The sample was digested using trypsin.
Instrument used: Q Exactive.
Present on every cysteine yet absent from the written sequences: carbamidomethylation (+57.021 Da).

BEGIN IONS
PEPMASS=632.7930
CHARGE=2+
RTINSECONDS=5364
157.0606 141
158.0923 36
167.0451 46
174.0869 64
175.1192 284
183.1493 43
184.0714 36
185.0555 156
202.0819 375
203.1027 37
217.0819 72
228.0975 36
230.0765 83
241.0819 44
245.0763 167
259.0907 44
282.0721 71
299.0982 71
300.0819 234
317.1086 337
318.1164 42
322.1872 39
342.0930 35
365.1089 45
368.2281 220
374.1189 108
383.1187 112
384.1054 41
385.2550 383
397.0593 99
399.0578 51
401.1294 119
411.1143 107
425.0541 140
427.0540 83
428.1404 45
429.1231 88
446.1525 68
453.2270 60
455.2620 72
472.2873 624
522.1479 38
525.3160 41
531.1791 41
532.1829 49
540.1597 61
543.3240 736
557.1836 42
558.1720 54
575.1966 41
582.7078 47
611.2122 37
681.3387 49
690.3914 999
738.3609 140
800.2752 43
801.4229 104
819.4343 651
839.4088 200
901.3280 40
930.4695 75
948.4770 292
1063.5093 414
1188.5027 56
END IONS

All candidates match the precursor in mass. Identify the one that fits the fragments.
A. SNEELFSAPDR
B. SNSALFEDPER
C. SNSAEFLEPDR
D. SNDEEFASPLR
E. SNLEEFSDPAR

Answer: D
The number of matched b and y ions is 3 for A, 4 for B, 4 for C, 12 for D and 3 for E.

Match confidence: 99%
Annotated peaks: 158.0923 [y1-NH3], 174.0869 [a2], 175.1192 [y1], 184.0714 [b2-H2O], 185.0555 [b2-NH3], 202.0819 [b2], 217.0819 [internal DE-CO], 230.0765 [internal ND], 241.0819 [internal EE-H2O], 245.0763 [internal DE], 259.0907 [internal EE], 299.0982 [b3-H2O], 300.0819 [b3-NH3], 317.1086 [b3], 368.2281 [y3-NH3], 374.1189 [internal DEE], 385.2550 [y3], 428.1404 [b4-H2O], 429.1231 [b4-NH3], 446.1525 [b4], 455.2620 [y4-NH3], 472.2873 [y4], 525.3160 [y5-H2O], 543.3240 [y5], 557.1836 [b5-H2O], 558.1720 [b5-NH3], 575.1966 [b5], 690.3914 [y6], 801.4229 [y7-H2O], 819.4343 [y7], 930.4695 [y8-H2O], 948.4770 [y8], 1063.5093 [y9]